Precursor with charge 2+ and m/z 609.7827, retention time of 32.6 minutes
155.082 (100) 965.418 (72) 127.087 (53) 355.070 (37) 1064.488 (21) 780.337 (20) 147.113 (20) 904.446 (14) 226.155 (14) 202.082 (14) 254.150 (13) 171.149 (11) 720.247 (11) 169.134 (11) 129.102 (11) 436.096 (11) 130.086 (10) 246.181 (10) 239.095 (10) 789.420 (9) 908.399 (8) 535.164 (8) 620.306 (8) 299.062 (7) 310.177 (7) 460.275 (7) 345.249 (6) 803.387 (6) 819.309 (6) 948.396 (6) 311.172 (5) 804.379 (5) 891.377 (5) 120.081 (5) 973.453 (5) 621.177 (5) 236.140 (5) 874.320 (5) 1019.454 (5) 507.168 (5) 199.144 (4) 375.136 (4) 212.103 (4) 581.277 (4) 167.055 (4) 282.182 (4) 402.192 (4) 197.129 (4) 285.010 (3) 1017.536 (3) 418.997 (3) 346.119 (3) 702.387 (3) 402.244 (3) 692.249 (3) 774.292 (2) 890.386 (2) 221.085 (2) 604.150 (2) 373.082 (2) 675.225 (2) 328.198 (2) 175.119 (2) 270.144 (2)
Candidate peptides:
* GPVGQC[Carbamidomethyl]C[Carbamidomethyl]DVVK	high, 99%
Mods: carbamidomethylation on C6 and carbamidomethylation on C7 | Formula: C49H83N15O17S2 | Monoisotopic mass: 1217.5533 Da | Mass error: -2.0 ppm | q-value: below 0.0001 | Order not fixed by the main ion series: none
Matched peaks: b2 (155.082) | y8 (965.418) | a2 (127.087) | y9 (1064.488) | y6 (780.337) | y1 (147.113) | a3 (226.155) | b3 (254.150) | VV-CO internal (171.149) | PV-CO internal (169.134) | y1-H2O (129.102) | C[Carbamidomethyl]C[Carbamidomethyl]D internal (436.096) | y1-NH3 (130.086) | y2 (246.181) | y7 (908.399) | C[Carbamidomethyl]C[Carbamidomethyl]DV internal (535.164) | y5 (620.306) | y4 (460.275) | y3 (345.249) | y8-NH3 (948.396) | b4 (311.172) | y7-NH3 (891.377) | b3-H2O (236.140) | b8 (874.320) | VV internal (199.144) | C[Carbamidomethyl]DV internal (375.136) | y10 2+ (581.277) | PV internal (197.129) | GQC[Carbamidomethyl] internal (346.119) | y7-H2O (890.386)

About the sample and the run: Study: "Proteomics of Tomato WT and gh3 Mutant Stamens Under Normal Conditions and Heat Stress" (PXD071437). Sample species: Solanum lycopersicum. Experimental condition: strain: Micro-Tom; material: stamens from 10 mm floral buds. Proteins were cut into peptides with trypsin. Which instrument? Q Exactive.